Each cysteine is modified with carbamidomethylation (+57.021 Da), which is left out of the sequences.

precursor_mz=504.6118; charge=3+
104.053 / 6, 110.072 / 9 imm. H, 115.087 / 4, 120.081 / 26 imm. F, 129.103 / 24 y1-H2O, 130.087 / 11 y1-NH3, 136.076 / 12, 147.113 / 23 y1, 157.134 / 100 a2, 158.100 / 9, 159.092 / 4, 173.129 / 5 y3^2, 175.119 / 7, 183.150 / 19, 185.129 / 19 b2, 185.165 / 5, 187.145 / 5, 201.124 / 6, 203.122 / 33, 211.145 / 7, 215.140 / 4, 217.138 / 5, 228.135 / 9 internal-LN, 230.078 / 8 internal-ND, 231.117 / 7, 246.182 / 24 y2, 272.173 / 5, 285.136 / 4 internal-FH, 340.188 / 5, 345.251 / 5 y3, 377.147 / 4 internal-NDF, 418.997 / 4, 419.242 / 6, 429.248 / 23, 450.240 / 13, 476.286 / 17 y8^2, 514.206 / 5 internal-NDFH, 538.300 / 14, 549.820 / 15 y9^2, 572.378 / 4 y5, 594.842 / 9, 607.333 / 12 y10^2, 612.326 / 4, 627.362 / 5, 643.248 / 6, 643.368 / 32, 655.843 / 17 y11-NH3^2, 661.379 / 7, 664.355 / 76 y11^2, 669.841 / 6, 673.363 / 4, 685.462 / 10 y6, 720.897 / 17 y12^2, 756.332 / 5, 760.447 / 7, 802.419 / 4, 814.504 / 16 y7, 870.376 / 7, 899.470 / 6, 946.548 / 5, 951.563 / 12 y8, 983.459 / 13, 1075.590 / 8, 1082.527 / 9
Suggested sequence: ALNDFHELNLVVK
How sure: very strong
Alternative assignments: none
Precursor error: -0.5 ppm | Cleavages seen: 11 of 12 | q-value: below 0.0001 | Order taken from the database: N9-L10

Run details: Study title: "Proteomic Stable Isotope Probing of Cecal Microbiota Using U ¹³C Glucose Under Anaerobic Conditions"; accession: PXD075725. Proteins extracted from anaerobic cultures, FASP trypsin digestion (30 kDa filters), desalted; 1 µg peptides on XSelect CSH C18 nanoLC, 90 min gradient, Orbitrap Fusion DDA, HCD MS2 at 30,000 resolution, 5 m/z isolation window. Sample conditions: organism: mouse cecal microbiota; treatment: 100% U-13C glucose labelling; medium: deoxygenated M9 medium with 0.3 g/L sodium thioglycolate; setting: anaerobic incubation. Proteolysis was carried out with trypsin. Spectra were recorded on Orbitrap Fusion Lumos using HCD fragmentation.